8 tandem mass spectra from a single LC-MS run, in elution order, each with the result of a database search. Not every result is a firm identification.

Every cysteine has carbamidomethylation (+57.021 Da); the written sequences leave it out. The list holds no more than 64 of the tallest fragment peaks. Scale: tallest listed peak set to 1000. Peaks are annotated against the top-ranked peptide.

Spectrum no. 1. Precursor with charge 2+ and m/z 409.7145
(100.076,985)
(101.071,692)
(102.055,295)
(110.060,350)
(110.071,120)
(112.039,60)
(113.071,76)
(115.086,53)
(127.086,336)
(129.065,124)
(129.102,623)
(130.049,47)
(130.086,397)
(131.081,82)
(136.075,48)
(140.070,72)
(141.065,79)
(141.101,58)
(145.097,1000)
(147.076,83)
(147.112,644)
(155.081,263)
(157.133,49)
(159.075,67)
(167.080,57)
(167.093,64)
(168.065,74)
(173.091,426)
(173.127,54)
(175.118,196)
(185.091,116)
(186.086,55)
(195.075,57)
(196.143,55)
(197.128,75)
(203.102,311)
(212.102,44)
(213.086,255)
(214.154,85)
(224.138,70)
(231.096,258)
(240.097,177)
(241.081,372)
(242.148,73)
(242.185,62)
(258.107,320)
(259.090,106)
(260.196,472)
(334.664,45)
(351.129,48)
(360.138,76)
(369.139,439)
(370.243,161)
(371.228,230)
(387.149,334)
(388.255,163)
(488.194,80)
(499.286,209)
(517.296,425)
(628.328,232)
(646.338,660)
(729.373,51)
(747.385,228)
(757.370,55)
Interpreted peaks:
mz,ion
147.112,y1
260.196,y2
388.255,y3
517.296,y4
646.338,y5
747.385,y6
173.091,b2
129.102,y1-H2O
130.086,y1-NH3
242.185,y2-H2O
370.243,y3-H2O
371.228,y3-NH3
499.286,y4-H2O
628.328,y5-H2O
729.373,y6-H2O
155.081,b2-H2O
145.097,a2
360.138,int. TEE
369.139,int. EEQ-H2O
387.149,int. EEQ
488.194,int. TEEQ
101.071,imm(Q)
102.055,imm(E)
Rank 1: ATEEQLK 98%
Chemical formula: C34H59N9O14 | Mass error: -4.5 ppm | Share of listed intensity explained: 59% | Backbone bonds with an ion: 6 of 6

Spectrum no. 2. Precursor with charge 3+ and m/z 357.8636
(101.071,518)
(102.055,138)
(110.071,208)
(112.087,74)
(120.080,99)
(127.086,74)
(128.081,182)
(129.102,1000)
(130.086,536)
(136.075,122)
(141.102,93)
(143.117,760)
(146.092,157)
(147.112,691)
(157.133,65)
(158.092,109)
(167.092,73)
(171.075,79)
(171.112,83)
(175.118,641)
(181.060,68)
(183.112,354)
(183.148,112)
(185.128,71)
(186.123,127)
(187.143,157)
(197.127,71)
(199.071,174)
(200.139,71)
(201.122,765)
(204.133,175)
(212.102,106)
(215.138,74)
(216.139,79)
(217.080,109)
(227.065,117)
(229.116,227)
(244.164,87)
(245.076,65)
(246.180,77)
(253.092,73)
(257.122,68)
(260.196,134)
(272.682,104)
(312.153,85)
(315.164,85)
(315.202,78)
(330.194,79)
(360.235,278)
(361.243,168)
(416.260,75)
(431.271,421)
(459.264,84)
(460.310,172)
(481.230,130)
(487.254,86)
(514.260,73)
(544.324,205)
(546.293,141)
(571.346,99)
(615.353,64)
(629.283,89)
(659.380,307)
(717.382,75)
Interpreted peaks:
mz,ion
147.112,y1
244.164,y2
546.293,y5
659.380,y6
330.194,y6++
257.122,b2
129.102,y1-H2O
130.086,y1-NH3
101.071,a1
Rank 1: QQGVLQSSPK 20% / RHACSSIIK 15%

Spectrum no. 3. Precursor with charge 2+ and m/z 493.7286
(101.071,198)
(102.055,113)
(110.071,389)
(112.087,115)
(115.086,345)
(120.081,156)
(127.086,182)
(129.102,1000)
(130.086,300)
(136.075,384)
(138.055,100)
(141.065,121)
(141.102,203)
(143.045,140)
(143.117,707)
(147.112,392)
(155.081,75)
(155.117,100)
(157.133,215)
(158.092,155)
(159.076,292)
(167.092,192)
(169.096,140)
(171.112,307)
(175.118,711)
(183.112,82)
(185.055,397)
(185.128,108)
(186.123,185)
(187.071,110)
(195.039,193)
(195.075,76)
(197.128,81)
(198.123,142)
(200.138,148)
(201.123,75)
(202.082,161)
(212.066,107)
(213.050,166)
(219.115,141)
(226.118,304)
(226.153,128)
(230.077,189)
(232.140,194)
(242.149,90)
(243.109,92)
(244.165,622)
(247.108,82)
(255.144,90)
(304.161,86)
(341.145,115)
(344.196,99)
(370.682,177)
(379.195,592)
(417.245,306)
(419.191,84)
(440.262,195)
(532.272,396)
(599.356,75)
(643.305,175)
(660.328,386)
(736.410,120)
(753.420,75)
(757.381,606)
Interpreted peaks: none made
Rank 1: no reliable match

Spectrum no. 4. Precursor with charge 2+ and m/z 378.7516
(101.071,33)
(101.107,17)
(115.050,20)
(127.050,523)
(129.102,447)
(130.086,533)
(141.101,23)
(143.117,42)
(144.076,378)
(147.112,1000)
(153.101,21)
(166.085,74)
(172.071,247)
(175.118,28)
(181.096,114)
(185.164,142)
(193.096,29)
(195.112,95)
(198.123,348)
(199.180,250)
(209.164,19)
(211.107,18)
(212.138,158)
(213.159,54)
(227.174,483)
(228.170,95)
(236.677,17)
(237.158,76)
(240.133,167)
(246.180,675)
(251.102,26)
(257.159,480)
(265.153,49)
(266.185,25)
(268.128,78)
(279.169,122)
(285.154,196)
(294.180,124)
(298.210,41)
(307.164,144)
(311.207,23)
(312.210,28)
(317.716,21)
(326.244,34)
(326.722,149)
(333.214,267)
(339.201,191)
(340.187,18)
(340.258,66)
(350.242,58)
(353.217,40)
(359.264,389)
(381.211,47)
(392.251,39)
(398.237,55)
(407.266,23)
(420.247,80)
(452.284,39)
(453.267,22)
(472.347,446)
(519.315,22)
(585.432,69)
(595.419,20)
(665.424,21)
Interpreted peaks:
mz,ion
147.112,y1
246.180,y2
359.264,y3
472.347,y4
236.677,y4++
350.242,y6++
285.154,b3
398.237,b4
129.102,y1-H2O
130.086,y1-NH3
228.170,y2-H2O
153.101,b2-H2O
268.128,b3-NH3
381.211,b4-NH3
143.117,a2
257.159,a3
185.164,int. LV-CO
199.180,int. IL-CO
213.159,int. LV
227.174,int. IL
326.244,int. ILV
101.107,imm(K)
Rank 1: GINILVK 65% / GNIILVK 5%

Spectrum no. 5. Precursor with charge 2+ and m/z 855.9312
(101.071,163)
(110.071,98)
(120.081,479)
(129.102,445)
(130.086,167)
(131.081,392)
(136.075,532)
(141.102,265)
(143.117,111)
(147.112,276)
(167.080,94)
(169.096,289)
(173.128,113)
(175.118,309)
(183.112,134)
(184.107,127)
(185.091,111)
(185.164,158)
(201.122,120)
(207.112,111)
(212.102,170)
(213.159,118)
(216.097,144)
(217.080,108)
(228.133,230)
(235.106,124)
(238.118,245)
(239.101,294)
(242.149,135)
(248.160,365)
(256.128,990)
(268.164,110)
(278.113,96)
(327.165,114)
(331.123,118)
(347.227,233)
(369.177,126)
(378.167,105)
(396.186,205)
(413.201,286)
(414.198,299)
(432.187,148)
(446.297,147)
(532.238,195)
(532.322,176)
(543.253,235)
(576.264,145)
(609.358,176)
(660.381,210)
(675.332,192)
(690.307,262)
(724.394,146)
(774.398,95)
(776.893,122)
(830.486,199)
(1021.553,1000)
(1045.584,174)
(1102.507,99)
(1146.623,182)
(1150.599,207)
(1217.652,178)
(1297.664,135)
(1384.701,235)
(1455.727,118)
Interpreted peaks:
mz,ion
175.118,y1
532.322,y4
660.381,y6
830.486,y8
1045.584,y10
1146.623,y11
1217.652,y12
217.080,b2
331.123,b3
101.071,imm(Q)
120.081,imm(F)
136.075,imm(Y)
Rank 1: SENYATSQGIGAPLFR 90%
Chemical formula: C75H115N21O25 | Mass error: +6.2 ppm | Share of listed intensity explained: 20% | Backbone bonds with an ion: 9 of 15

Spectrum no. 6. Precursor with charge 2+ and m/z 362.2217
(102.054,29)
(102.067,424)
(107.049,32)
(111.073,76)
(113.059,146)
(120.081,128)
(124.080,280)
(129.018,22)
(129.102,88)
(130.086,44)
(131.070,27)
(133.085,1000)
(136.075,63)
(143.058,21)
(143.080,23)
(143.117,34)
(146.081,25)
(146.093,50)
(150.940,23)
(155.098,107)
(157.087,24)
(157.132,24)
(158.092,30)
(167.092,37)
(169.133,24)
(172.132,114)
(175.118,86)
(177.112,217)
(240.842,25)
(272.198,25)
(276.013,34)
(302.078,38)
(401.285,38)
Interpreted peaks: none made
Rank 1: unassigned

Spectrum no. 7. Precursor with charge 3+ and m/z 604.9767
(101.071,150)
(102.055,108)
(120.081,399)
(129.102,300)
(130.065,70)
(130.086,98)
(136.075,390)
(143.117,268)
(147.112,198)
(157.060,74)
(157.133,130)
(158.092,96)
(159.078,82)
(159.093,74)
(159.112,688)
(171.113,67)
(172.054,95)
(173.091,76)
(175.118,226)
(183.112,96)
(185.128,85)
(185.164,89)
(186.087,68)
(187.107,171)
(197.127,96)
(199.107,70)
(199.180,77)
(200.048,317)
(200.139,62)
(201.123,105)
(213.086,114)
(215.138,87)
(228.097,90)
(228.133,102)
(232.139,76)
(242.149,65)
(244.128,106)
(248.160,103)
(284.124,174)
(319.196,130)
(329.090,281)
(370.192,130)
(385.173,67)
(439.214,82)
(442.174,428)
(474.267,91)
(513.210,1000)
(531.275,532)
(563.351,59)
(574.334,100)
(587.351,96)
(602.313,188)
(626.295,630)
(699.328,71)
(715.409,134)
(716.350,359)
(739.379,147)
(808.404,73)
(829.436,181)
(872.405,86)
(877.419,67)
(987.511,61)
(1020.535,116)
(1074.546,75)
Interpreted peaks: none made
Rank 1: unidentified

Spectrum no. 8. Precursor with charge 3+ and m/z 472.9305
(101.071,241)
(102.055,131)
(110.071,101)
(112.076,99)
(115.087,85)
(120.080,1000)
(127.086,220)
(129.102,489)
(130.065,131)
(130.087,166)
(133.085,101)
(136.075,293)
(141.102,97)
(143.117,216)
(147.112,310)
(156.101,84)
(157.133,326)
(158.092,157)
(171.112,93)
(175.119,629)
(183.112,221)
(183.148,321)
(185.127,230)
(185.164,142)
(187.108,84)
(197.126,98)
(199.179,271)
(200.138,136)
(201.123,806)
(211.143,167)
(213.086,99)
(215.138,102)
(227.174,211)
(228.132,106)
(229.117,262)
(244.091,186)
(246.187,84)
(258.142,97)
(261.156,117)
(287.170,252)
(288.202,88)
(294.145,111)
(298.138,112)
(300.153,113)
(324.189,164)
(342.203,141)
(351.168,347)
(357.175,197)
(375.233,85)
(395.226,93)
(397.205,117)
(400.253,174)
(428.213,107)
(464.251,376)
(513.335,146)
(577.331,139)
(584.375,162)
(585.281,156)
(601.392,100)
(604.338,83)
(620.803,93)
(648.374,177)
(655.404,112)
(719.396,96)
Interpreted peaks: none made
Rank 1: not identified

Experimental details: Cleaved with trypsin. Setup: Q Exactive HF, HCD.